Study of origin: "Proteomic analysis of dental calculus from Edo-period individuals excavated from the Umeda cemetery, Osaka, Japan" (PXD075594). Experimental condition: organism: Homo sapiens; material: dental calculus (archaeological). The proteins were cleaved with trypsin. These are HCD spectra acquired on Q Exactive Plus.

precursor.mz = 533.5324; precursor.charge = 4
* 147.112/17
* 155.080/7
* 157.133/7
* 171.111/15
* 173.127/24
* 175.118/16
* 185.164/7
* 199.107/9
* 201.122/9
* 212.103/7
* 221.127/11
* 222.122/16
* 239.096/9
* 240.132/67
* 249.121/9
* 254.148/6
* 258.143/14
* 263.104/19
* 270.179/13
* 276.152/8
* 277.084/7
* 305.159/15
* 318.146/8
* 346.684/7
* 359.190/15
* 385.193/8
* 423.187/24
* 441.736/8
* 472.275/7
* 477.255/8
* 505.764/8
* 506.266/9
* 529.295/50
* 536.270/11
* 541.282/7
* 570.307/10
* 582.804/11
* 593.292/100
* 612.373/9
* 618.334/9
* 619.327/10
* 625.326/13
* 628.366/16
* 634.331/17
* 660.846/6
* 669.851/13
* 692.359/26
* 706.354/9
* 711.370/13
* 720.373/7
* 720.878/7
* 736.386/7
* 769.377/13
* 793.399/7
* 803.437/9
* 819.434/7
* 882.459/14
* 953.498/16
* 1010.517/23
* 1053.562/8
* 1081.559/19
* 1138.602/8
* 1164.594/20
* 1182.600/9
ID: Q[+0.9840]KPGQ[+0.9840]SRLELAGATVGIM[+15.9949]EK
Confidence in the match: probable, 95%
Other candidates: -
Theoretical neutral mass: 2130.0991 Da
Precursor mass error: +0.7 ppm
Intensity explained: 60%
Observed mass: 2130.100 Da
Order not fixed by the main ion series: Q1-K2, P3-L10, A11-G12
Fragment ions:
* 147.112/17 <y1+>
* 155.080/7 <int PG>
* 157.133/7 <?>
* 171.111/15 <int GI>
* 173.127/24 <int TV-CO>
* 175.118/16 <?>
* 185.164/7 <?>
* 199.107/9 <?>
* 201.122/9 <int TV>
* 212.103/7 <?>
* 221.127/11 <?>
* 222.122/16 <?>
* 239.096/9 <?>
* 240.132/67 <b2-H2O+>
* 249.121/9 <?>
* 254.148/6 <?>
* 258.143/14 <b2+>
* 263.104/19 <?>
* 270.179/13 <int VGI>
* 276.152/8 <y2+>
* 277.084/7 <int M[+15.9949]E>
* 305.159/15 <?>
* 318.146/8 <int GIM[+15.9949]>
* 346.684/7 <y6++>
* 359.190/15 <y3-CH4SO+>
* 385.193/8 <?>
* 423.187/24 <y3+>
* 441.736/8 <?>
* 472.275/7 <y4-CH4SO+>
* 477.255/8 <?>
* 505.764/8 <?>
* 506.266/9 <?>
* 529.295/50 <y5-CH4SO+>
* 536.270/11 <y4+>
* 541.282/7 <?>
* 570.307/10 <b10++>
* 582.804/11 <?>
* 593.292/100 <y5+>
* 612.373/9 <?>
* 618.334/9 <?>
* 619.327/10 <b18+++>
* 625.326/13 <y18+++>
* 628.366/16 <y6-CH4SO+>
* 634.331/17 <b12++>
* 660.846/6 <b13-H2O++>
* 669.851/13 <b13++>
* 692.359/26 <y6+>
* 706.354/9 <?>
* 711.370/13 <b14-H2O++>
* 720.373/7 <b14++>
* 720.878/7 <b14++ M+1>
* 736.386/7 <?>
* 769.377/13 <?>
* 793.399/7 <y7+>
* 803.437/9 <?>
* 819.434/7 <?>
* 882.459/14 <?>
* 953.498/16 <?>
* 1010.517/23 <?>
* 1053.562/8 <?>
* 1081.559/19 <?>
* 1138.602/8 <?>
* 1164.594/20 <?>
* 1182.600/9 <?>